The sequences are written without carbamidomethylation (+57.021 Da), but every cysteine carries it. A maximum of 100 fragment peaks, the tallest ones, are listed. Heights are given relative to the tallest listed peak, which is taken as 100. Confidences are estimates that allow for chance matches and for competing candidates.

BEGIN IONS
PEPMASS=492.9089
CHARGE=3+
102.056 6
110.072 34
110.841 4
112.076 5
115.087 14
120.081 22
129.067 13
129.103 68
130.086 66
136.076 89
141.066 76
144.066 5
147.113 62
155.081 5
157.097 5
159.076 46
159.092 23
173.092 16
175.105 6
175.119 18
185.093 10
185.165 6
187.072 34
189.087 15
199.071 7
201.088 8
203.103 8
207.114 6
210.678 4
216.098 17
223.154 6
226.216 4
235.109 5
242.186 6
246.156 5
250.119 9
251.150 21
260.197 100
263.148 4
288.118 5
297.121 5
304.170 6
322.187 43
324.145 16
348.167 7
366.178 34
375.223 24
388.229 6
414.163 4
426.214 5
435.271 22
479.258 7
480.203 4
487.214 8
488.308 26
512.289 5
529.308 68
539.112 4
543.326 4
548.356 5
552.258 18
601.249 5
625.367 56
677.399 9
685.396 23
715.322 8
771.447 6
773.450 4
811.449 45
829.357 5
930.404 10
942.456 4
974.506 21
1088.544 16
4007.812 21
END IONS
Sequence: ADTTNYWHLDLK, probability 0.99
Theoretical neutral mass: 1475.7045 Da | Intensity explained: 61% | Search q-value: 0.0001 | Measured neutral mass: 1475.705 Da | Stretches of unproven order: A1-D2
Identified fragments:
m/z 147.11: y1
m/z 260.20: y2
m/z 375.22: y3
m/z 488.31: y4
m/z 625.37: y5
m/z 811.45: y6
m/z 974.51: y7
m/z 1088.54: y8
m/z 187.07: b2
m/z 288.12: b3
m/z 129.10: y1-H2O
m/z 130.09: y1-NH3
m/z 242.19: y2-H2O
m/z 159.08: a2
m/z 185.09: TT-H2O internal
m/z 203.10: TT internal
m/z 216.10: TN internal
m/z 223.15: HL-CO internal
m/z 251.15: HL internal
m/z 324.15: WH internal
m/z 366.18: HLD internal
m/z 479.26: HLDL internal
m/z 552.26: WHLD internal
m/z 601.25: NYWH internal
m/z 110.07: imm H
m/z 136.08: imm Y
m/z 159.09: imm W

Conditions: The specimen is from Verticillium dahliae JR2. Peptides were generated by digestion with trypsin. What were the spectra measured on? Q Exactive HF. Note that fragments of known charge are reported as if singly charged.